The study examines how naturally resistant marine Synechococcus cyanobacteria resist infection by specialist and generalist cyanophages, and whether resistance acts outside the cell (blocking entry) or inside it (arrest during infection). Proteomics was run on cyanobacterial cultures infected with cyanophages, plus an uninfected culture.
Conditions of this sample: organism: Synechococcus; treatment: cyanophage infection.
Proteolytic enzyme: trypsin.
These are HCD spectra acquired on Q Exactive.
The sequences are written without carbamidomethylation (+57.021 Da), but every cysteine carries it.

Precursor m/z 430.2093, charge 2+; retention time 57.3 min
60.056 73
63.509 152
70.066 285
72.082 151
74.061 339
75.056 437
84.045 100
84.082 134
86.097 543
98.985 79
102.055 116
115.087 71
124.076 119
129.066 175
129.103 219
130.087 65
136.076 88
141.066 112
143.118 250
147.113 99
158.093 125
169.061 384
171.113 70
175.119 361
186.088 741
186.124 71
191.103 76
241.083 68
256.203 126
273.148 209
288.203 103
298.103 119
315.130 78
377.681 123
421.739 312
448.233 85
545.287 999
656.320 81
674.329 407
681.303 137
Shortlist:
- GQEPCLR	99%
Modifications: only the fixed ones | Elemental formula: C34H58N12O12S | Share of listed intensity explained: 57% | Backbone bonds with an ion: 5 of 6 | Measured neutral mass: 858.404 Da | Residues the ladder does not order: G1-Q2
Peak labels: 545.287 [y4]; 186.088 [b2]; 86.097 [Imm-L/I]; 674.329 [y5]; 169.061 [b2-NH3]; 175.119 [y1]; 70.066 [Imm-P]; 273.148 [y4^2+]; 158.093 [a2]; 298.103 [b3-NH3]; 102.055 [Imm-E]; 288.203 [y2]; 84.045 [Imm-E-H2O]; 448.233 [y3]; 656.320 [y5-H2O]; 315.130 [b3]